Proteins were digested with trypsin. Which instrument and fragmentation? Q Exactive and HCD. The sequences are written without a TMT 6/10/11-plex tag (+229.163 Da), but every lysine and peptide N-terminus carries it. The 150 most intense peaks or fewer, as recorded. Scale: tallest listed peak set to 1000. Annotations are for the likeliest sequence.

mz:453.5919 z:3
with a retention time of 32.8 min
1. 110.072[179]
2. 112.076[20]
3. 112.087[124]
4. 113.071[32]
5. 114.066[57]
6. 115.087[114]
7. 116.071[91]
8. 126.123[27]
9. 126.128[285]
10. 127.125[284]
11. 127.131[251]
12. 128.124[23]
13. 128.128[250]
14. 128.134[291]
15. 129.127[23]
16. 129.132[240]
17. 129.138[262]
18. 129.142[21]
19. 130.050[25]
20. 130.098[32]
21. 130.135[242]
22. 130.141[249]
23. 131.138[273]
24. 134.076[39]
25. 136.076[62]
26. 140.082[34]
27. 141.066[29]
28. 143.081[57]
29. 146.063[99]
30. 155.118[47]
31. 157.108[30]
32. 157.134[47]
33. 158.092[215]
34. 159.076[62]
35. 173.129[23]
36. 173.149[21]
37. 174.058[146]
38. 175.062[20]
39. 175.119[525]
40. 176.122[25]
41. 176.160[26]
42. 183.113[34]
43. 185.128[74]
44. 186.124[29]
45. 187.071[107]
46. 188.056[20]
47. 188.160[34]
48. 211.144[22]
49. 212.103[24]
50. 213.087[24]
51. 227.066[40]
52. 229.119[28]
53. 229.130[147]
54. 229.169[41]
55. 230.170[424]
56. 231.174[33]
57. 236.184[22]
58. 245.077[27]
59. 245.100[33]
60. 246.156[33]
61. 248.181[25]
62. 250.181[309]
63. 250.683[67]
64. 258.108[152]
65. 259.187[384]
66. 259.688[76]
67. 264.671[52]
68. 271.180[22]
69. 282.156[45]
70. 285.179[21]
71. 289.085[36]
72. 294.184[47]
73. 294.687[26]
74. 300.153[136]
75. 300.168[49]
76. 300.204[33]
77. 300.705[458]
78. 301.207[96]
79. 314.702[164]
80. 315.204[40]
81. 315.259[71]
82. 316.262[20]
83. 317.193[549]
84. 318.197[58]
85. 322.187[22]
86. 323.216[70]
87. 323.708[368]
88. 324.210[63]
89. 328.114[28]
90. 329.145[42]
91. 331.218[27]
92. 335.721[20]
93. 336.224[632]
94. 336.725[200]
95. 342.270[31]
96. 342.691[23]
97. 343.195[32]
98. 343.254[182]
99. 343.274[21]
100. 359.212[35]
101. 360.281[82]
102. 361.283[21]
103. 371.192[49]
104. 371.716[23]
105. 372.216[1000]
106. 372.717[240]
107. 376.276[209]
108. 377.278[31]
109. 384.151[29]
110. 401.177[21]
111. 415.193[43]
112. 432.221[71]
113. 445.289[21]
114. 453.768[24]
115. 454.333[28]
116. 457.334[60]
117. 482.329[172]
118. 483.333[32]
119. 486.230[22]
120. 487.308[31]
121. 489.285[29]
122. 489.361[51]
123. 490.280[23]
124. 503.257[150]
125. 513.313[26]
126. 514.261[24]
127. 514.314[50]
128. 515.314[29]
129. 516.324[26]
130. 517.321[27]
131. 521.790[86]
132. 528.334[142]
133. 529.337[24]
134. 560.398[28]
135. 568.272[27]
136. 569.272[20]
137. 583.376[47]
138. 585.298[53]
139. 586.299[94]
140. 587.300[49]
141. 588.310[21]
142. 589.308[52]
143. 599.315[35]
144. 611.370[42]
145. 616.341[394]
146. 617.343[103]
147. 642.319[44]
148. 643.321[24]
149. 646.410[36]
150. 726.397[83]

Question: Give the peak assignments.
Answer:
b4^2+	372.216
y3	317.193
y1	175.119
tag ion	230.170
y6	616.341
b2^2+	250.181
tag reporter	128.134
tag reporter	126.128
tag reporter	127.125
tag reporter	131.138
tag reporter	129.138
tag reporter	127.131
tag reporter	128.128
tag reporter	130.141
tag reporter	130.135
tag reporter	129.132
b4^2+ isotope	372.717
y1-NH3	158.092
b1	343.254
b2-NH3	482.329
b3^2+	314.702
ADA internal	258.108
y5	503.257
y2-NH3	229.130
N[+0.9840]IA internal	300.153
immonium R-NH3	112.087
AA-CO internal	115.087
AD internal	187.071
y6 isotope	617.343
b7^2+	521.790
b4-NH3	726.397
IA internal	185.128
a1	315.259
y4	432.221
b2^2+ isotope	250.683
AD-CO internal	159.076
y3 isotope	318.197
AA internal	143.081
IADA internal	371.192
y3-NH3	300.168
IA-CO internal	157.134
y4-NH3	415.193
b3-NH3	611.370
ADAA internal	329.145
EN[+0.9840]-H2O internal	227.066
b3^2+ isotope	315.204
y6-NH3	599.315
tag ion isotope	231.174
y2	246.156
b2-NH3 isotope	483.333
y1-H2O	157.108
N[+0.9840]I internal	229.119
tag reporter	126.123
EN[+0.9840] internal	245.077
y1 isotope	176.122
REN[+0.9840]I internal	514.261
tag reporter	128.124
tag reporter	129.127
y5-NH3	486.230
tag reporter	129.142
REN[+0.9840] internal	401.177
a1 isotope	316.262

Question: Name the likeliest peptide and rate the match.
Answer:
* IREN[+0.9840]IADAAR: very strong, 99%

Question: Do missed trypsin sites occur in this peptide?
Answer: Missed after R2; count 1.

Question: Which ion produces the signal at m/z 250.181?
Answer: The signal at m/z 250.181 corresponds to b2^2+, namely the first 2 residues (IR), charge 2+.